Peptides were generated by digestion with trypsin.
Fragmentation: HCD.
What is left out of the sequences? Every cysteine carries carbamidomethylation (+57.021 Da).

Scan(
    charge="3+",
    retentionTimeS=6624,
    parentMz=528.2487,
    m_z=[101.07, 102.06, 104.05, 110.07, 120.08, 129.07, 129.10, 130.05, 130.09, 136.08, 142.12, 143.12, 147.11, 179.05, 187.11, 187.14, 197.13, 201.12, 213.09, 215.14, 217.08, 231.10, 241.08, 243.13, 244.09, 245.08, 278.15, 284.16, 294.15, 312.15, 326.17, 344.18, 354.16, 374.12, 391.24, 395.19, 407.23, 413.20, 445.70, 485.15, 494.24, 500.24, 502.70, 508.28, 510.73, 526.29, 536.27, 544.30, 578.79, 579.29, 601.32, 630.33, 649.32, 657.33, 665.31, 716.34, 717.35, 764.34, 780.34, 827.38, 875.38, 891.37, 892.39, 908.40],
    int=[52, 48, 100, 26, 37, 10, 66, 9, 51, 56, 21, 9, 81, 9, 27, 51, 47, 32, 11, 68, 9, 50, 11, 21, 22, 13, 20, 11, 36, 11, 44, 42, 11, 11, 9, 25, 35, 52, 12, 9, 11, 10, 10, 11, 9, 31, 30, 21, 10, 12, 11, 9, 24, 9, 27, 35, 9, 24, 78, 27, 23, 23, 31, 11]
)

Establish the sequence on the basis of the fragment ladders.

Precursor record: m/z 528.2487 | charge 3+ | neutral mass 1581.724 Da.

y ladder from the C-terminus, baseline water + proton = 19.018:
y1 147.11: +128.09 = K
y2 294.15: +147.04 = M(+15.99)
y3 407.23: +113.08 = L/I
y4 536.27: +129.04 = E
y5 665.31: +129.04 = E
y6 780.34: +115.03 = D
y7 908.40: +128.06 = Q
End of the y ladder to MH+: 674.33 = a gap (residues unknown)

b series, reading in from the N-terminus, initial value a proton (1.007):
b2 215.14: +214.13 = perhaps L/I + T (order unknown)
b3 344.18: +129.04 = E
b5 544.30: +200.12 = perhaps L/I + S, or T + V (order unknown)

From b 544.30, y 908.40 and the neutral mass: 131.04 = M

Reading, N- to C-terminus: <214.13>E<200.12>MQDEELM[+15.9949]K (unresolved stretches are given as masses). Leu and Ile weigh the same, so both are written L.

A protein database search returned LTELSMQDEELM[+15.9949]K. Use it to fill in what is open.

- LT: calculated 214.132, observed 214.13
- LS: calculated 200.116, observed 200.12
Calculated mass 1581.727 Da; observed 1581.724 Da.

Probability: 99%
Matched peaks: 101.07: imm. Q; 102.06: imm. E; 104.05: imm. M; 129.10: y1-H2O; 130.09: y1-NH3; 147.11: y1; 187.14: a2; 197.13: b2-H2O; 201.12: int LS; 213.09: int TE-H2O; 215.14: b2; 217.08: int DE-CO; 231.10: int TE; 243.13: int EL; 244.09: int QD; 245.08: int DE; 294.15: y2; 326.17: b3-H2O; 344.18: b3; 374.12: int DEE; 407.23: y3; 445.70: y7-H2O²⁺; 526.29: b5-H2O; 536.27: y4; 544.30: b5; 601.32: y5-CH4SO; 657.33: b6-H2O; 665.31: y5; 780.34: y6; 891.37: y7-NH3; 908.40: y7